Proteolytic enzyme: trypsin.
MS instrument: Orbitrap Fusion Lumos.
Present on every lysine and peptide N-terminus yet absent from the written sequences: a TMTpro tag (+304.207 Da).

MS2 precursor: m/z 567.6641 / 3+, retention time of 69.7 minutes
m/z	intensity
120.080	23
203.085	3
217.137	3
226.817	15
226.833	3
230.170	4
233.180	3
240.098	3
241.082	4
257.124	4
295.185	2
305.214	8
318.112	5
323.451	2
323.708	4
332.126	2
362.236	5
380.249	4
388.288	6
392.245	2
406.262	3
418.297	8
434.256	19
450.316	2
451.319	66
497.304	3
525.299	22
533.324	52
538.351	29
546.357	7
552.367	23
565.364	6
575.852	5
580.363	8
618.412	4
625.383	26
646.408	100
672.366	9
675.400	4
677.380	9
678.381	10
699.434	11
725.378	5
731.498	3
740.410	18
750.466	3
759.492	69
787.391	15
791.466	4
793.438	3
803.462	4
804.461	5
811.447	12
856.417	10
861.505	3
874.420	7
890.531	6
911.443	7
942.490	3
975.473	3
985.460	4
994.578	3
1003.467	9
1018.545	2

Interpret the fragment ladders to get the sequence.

The neutral mass calculated from the precursor m/z 567.6641 and charge 3+ is 1699.970 Da.

y ions in order from the C-terminus, measured from water plus a proton (19.018):
y1 451.319: +432.301 = K(+304.21)
y2 538.351: +87.032 = S
y3 625.383: +87.032 = S
y4 740.410: +115.027 = D
y5 811.447: +71.037 = A
y6 942.490: +131.043 = M
Subtract the last y ion from the whole peptide (MH+): 758.49 = a gap that this step does not resolve

b ladder as read from the N-terminus, with a proton (1.007) as the base:
b1 434.256: +433.249 = E with the terminal +304.21
b2 533.324: +99.068 = V
b3 646.408: +113.084 = L/I
b4 759.492: +113.084 = L/I
b5 890.531: +131.039 = M

Peptide matched to the spectrum: EVILMADSSK, computed mass 1699.968 Da. Note that the steps do not separate L from I.

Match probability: 99%
Peak assignments: 203.085 internal MA; 305.214 whole tag; 318.112 internal MAD; 406.262 a1; 434.256 b1; 451.319 y1; 533.324 b2; 538.351 y2; 618.412 a3; 625.383 y3; 646.408 b3; 731.498 a4; 740.410 y4; 759.492 b4; 793.438 y5-H2O; 811.447 y5; 890.531 b5; 942.490 y6